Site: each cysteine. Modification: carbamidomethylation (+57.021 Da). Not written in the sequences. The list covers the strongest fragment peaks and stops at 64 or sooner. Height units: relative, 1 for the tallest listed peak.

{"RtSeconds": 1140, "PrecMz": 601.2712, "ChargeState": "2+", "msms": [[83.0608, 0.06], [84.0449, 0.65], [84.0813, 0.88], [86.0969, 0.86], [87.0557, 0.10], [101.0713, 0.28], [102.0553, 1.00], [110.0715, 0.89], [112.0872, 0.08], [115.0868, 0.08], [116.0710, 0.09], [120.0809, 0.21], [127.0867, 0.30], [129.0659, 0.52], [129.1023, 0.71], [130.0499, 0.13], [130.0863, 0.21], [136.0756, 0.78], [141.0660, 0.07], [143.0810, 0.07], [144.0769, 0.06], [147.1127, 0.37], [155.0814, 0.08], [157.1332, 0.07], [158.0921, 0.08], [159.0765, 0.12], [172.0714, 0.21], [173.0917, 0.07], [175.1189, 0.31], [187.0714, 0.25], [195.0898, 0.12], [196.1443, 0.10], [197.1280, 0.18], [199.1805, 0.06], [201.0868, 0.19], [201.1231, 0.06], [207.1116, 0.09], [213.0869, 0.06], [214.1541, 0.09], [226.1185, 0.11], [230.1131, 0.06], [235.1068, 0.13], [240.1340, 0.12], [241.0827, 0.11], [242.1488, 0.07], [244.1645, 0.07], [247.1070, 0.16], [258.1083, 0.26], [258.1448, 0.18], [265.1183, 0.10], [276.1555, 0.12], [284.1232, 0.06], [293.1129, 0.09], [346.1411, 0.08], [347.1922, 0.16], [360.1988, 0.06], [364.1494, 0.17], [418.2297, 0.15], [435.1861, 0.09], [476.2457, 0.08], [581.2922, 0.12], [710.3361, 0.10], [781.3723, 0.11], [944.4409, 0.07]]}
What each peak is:
147.1127: y(1) +K
276.1555: y(2) +E
347.1922: y(3) +A
418.2297: y(4) +A
581.2922: y(5) +Y
710.3361: y(6) +E
781.3723: y(7) +A
944.4409: y(8) +Y
129.0659: b(2) +AG
258.1083: b(3) +E
129.1023: y(1)-H2O
130.0863: y(1)-NH3
258.1448: y(2)-H2O
101.0713: a(2)
230.1131: a(3)
346.1411: internal-EYA-H2O
364.1494: internal-EYA
435.1861: internal-AEYA
84.0449: imm(E-H2O)
84.0813: imm(K-NH3)
102.0553: imm(E)
136.0756: imm(Y)
Candidate: AGEYAEYAAEK
Probability: 99%
Lower-ranked matches: nothing close
Elemental formula: C53H76N12O20; Monoisotopic mass: 1200.5299 Da; Mass error: -1.7 ppm; Share of listed intensity explained: 53%; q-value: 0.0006; Neutral mass: 1200.528 Da; Order not shown by the fragments: A1-G2

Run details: Proteolytic enzyme: trypsin. The peptide ions were fragmented by HCD.